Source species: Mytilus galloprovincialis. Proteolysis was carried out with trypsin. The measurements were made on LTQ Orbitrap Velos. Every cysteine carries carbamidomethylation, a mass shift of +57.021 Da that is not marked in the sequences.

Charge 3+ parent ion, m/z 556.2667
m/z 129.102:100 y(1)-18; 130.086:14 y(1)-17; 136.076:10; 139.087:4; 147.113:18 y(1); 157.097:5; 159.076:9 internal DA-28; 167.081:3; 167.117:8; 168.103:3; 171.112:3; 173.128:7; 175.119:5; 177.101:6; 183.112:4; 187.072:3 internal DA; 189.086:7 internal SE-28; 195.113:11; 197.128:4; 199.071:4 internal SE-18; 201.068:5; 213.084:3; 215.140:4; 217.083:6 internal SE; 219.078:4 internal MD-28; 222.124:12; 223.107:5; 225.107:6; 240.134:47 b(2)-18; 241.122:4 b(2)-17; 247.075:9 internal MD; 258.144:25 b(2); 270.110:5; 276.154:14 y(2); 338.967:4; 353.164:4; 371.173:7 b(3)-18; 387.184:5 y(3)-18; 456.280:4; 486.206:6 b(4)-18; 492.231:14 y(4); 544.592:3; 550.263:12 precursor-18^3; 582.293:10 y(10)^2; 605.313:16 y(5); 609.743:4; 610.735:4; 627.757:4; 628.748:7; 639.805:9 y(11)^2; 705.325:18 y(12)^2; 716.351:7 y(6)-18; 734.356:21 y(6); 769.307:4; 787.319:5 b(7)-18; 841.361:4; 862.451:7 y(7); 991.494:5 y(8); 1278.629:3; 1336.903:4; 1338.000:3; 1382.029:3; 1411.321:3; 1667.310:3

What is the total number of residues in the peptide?
Number of residues: 14.

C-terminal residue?
That is lysine (K).

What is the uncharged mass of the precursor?
1665.778 Da, from (m/z − 1.00728) × 3.

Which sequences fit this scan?
EKMDATEKELSEEK
Chance of being right: 0.99
Not ruled out: none

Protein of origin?
Malate dehydrogenase (MGAL_10B049307, Q3S892), residues 311 to 324.

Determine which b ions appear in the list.
b2.

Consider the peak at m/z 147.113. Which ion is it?
The peak at m/z 147.113 is y(1): the last residue (K), charge 1+.